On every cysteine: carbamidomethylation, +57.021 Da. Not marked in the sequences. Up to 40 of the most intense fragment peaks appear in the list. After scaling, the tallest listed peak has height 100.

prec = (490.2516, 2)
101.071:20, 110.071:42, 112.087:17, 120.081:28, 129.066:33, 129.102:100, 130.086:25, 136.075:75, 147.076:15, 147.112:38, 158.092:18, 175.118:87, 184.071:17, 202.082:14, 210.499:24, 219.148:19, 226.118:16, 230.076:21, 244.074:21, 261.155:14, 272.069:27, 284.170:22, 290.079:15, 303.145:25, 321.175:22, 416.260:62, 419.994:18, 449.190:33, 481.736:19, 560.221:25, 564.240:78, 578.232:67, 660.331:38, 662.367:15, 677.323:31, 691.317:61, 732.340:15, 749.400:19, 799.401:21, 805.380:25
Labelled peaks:
ion	m/z
y1	175.118
y3	416.260
y5	660.331
b4	564.240
b5	677.323
b6	805.380
y1-NH3	158.092
y6-NH3	799.401
b2-NH3	303.145
precursor-NH3(2+)	481.736
Q immonium	101.071
R-NH3 immonium	112.087
Y immonium	136.075
Likeliest peptide: YREDLQR
Conf.: very high, 98%
Modifications: none; Molecular formula: C41H66N14O14; Precursor mass error: +0.4 ppm; Explained intensity: 40%; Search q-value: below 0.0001; Order not shown by the fragments: Y1-R2, E3-D4

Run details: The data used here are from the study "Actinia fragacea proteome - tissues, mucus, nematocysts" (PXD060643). The origin of the sample is Actinia fragacea. Experimental condition: material: nematocysts; extract: SDT buffer protein extract, trypsin digest. The peptides come from proteins digested with trypsin. Recorded on Q Exactive HF.